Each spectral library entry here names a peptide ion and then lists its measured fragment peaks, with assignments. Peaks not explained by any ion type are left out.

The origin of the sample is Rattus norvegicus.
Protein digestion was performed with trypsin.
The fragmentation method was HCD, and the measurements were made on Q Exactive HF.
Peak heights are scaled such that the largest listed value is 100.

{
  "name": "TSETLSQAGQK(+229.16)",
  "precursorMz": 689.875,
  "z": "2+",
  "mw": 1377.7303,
  "masses": [101.071, 102.056, 171.077, 187.145, 189.087, 215.140, 230.170, 300.120, 318.130, 376.275, 401.166, 419.175, 431.217, 504.336, 514.251, 532.258, 561.358, 601.288, 632.394, 743.428, 760.453, 830.455, 847.483, 960.563, 1061.625],
  "heights": [5, 5, 11, 7, 17, 10, 22, 30, 20, 48, 33, 18, 5, 17, 14, 6, 100, 5, 93, 11, 36, 10, 98, 20, 7],
  "annotation": ["immonium Q", "immonium E", "b2-H2O", "TL-CO internal", "b2", "TL internal", "cleaved tag", "b3-H2O", "b3", "y1", "b4-H2O", "b4", "SETL internal", "y2", "b5-H2O", "b5", "y3", "b6-H2O", "y4", "y5-NH3", "y5", "y6-NH3", "y6", "y7", "y8"]
}
Reliability: secure, 99%

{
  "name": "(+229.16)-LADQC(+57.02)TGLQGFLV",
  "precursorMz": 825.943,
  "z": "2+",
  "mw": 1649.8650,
  "masses": [101.072, 120.081, 143.118, 171.113, 177.103, 186.088, 205.097, 230.171, 231.171, 233.165, 242.151, 261.161, 318.182, 333.157, 343.254, 356.193, 414.294, 529.319, 657.382, 817.406, 900.452, 918.455, 957.464, 975.477, 1088.563, 1216.616, 1273.645, 1420.703],
  "heights": [17, 100, 10, 13, 12, 24, 22, 27, 39, 12, 15, 9, 10, 23, 12, 7, 10, 35, 31, 35, 7, 34, 7, 99, 71, 32, 35, 10],
  "annotation": ["immonium Q", "immonium F", "GL-CO internal", "GL internal", "GF-CO internal", "QG internal", "GF internal", "cleaved tag", "y2", "FL-CO internal", "LQ internal", "FL internal", "GFL internal", "QGF internal", "b1", "GLQG internal", "b2", "b3", "b4", "b5", "b6-H2O", "b6", "b7-H2O", "b7", "b8", "b9", "b10", "b11"]
}
Reliability: secure, 99%